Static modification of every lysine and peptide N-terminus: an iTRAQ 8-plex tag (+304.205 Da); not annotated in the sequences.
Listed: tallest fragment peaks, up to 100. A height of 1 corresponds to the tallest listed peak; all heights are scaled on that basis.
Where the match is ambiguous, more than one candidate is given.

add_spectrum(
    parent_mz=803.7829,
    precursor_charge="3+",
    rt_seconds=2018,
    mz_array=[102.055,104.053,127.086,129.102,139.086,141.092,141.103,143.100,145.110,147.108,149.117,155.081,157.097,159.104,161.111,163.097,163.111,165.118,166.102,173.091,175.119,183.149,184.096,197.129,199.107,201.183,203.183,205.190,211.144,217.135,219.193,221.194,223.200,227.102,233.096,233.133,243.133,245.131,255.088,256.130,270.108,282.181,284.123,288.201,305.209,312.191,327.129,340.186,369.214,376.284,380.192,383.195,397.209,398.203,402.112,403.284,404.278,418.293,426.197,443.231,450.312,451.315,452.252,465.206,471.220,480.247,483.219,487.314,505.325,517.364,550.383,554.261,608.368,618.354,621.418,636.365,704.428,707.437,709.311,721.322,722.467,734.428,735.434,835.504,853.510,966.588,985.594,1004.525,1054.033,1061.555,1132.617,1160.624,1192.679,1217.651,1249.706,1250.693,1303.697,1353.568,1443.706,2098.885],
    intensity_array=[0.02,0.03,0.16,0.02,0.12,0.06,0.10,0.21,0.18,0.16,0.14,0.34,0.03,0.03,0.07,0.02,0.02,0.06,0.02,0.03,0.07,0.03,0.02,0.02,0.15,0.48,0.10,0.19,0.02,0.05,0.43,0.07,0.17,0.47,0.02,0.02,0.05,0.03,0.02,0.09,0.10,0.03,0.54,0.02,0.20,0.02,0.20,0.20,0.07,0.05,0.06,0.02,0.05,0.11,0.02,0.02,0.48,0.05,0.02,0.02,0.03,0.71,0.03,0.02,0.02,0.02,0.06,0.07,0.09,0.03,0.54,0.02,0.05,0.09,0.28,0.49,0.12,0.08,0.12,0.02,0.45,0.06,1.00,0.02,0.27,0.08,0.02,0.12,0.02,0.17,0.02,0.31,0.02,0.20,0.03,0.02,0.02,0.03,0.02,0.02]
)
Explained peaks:
- immonium E, 102.055
- immonium M, 104.053
- internal-PG-CO, 127.086
- internal-GV-CO, 129.102
- internal-PG, 155.081
- internal-GV, 157.097
- internal-TA, 173.091
- internal-VP, 197.129
- internal-PE-CO, 199.107
- internal-LM-CO, 217.135
- internal-PE, 227.102
- internal-EL, 243.133
- internal-LM, 245.131
- internal-PGD, 270.108
- internal-GPE, 284.123
- intact tag, 305.209
- internal-PGDG, 327.129
- internal-PEL, 340.186
- a1+, 376.284
- internal-GPEL, 397.209
- b1+, 404.278
- internal-PGDGV, 426.197
- y1+, 451.315
- internal-PGDGVG, 483.219
- b2-H2O+, 487.314
- b2+, 505.325
- y2+, 550.383
- a3+, 608.368
- b3-H2O+, 618.354
- y3+, 621.418
- b3+, 636.365
- a4+, 707.437
- y4+, 722.467
- b4+, 735.434
- y5-H2O+, 835.504
- y5+, 853.510
- y6+, 966.588
- b7+, 1004.525
- b8+, 1061.555
- b9+, 1160.624
- y8+, 1192.679
- b10+, 1217.651
- y9+, 1249.706
Candidate: VTMVPGDGVGPELMTAVK
Estimated probability: 99%
Other possibilities: n/a
PTMs: only the fixed ones; Molecular formula: C92[13C]14H181N25[15N]2O31S2; Theoretical neutral mass: 2408.3269 Da; Precursor error: +0.0 ppm; Matched intensity: 67%; Bond coverage: 14 of 17; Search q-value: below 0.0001; Observed mass: 2408.327 Da

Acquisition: Sampled organism(s): Acanthochromis polyacanthus. Protein digestion was performed with trypsin. Which instrument? Q Exactive HF.